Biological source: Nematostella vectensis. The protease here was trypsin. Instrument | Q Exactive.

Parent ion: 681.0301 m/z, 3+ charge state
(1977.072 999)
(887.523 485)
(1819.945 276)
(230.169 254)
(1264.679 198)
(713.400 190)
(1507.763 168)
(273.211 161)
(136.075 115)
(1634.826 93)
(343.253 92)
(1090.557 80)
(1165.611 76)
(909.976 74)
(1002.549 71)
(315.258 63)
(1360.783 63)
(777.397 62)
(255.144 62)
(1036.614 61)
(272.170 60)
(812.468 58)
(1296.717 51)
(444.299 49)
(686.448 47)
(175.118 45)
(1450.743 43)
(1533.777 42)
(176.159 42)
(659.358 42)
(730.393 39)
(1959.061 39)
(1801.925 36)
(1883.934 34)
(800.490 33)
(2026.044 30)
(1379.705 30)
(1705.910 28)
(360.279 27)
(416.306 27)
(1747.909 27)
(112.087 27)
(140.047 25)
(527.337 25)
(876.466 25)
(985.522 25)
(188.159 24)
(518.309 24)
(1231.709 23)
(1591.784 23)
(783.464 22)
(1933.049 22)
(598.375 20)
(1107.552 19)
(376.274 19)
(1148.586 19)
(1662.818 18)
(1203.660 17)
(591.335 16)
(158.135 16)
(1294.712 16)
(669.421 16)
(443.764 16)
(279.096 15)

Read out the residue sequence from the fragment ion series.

The precursor at m/z 681.0301 with charge 3+ has a neutral mass of 2040.068 Da.

y series read C-terminus first; origin at water plus a proton (19.018):
y1 175.118: +156.100 = R
y2 272.170: +97.052 = P
y4 686.448: +414.278 = perhaps G + K(+229.16) (order unknown)
y5 800.490: +114.042 = N
y6 887.523: +87.033 = S
y7 1002.549: +115.026 = D
y8 1165.611: +163.062 = Y
y9 1264.679: +99.068 = V
y10 1379.705: +115.026 = D
y11 1450.743: +71.038 = A
Between the last y ion and the whole peptide (MH+): 590.33 = a gap of unknown composition

With a proton (1.007) as the starting point, the b ladder from the N-terminus reads:
b1 343.253: +342.246 = L/I with the terminal +229.16
b2 444.299: +101.046 = T
b3 591.335: +147.036 = M(+15.99)
b 777.397: +186.062 = perhaps W, or A + D, or E + G (order unknown)
b 876.466: +99.069 = V

That gives (tmt)-LTM(ox)ADVYDSN[gap 414.278]PR; these steps do not settle the rest. I and L are not distinguished.

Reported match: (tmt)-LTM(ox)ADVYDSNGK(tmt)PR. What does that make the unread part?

414.278 = GK(tmt) (calculated 414.279)
Peptide mass: 2040.072 Da (calculated).

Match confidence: 99%
Labelled peaks: immonium R-NH3 (112.087) | immonium Y (136.075) | y1 (175.118) | tag ion (230.169) | y2-NH3 (255.144) | y2 (272.170) | a1 (315.258) | b1 (343.253) | a2 (416.306) | b2 (444.299) | b3-CH4SO (527.337) | b3 (591.335) | b4-CH4SO (598.375) | y4-NH3 (669.421) | y4 (686.448) | b5-CH4SO (713.400) | b5 (777.397) | y5-NH3 (783.464) | y5 (800.490) | b6-CH4SO (812.468) | b6 (876.466) | y6 (887.523) | y7-NH3 (985.522) | y7 (1002.549) | b8-CH4SO (1090.557) | y8-NH3 (1148.586) | y8 (1165.611) | y9 (1264.679) | y10 (1379.705) | y11 (1450.743) | y12-CH4SO (1533.777) | y13-CH4SO (1634.826) | b12-CH4SO (1705.910)